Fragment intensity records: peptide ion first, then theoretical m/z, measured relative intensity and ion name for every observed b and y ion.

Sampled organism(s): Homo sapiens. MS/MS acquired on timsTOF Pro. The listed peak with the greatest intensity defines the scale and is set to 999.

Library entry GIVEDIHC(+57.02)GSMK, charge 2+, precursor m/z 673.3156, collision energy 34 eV
-----
422.207: 721 [y4]
582.237: 943 [y5]
719.296: 999 [y6]
832.380: 733 [y7]
947.407: 666 [y8]
1076.450: 533 [y9]
1175.518: 455 [y10]
-----

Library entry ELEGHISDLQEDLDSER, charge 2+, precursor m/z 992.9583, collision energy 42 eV
-----
304.162: 394 [y2]
391.194: 999 [y3]
566.257: 511 [b5]
619.305: 90 [y5]
679.341: 448 [b6]
734.332: 188 [y6]
766.373: 340 [b7]
863.374: 385 [y7]
881.400: 287 [b8]
991.433: 367 [y8]
994.484: 340 [b9]
1104.517: 394 [y9]
1122.543: 237 [b10]
1219.544: 130 [y10]
1306.576: 291 [y11]
1366.612: 148 [b12]
1419.660: 300 [y12]
-----

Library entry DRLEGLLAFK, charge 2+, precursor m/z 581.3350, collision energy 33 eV
-----
294.181: 678 [y2]
365.218: 510 [y3]
514.262: 999 [b4]
571.283: 579 [b5]
648.408: 463 [y6]
684.367: 515 [b6]
777.451: 289 [y7]
797.452: 263 [b7]
868.489: 310 [b8]
1015.557: 400 [b9]
-----

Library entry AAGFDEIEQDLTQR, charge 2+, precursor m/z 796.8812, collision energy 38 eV
-----
462.198: 336 [b5]
517.309: 272 [y4]
591.241: 400 [b6]
632.336: 450 [y5]
704.325: 944 [b7]
760.395: 658 [y6]
889.437: 999 [y7]
1002.521: 885 [y8]
1131.564: 534 [y9]
1189.537: 455 [b11]
1246.591: 500 [y10]
1450.681: 148 [y12]
1521.718: 158 [y13]
-----

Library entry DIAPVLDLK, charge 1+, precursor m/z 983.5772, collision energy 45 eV
-----
229.118: 243 [b2]
397.208: 500 [b4]
488.308: 248 [y4]
496.277: 999 [b5]
587.376: 377 [y5]
837.472: 300 [b8]
-----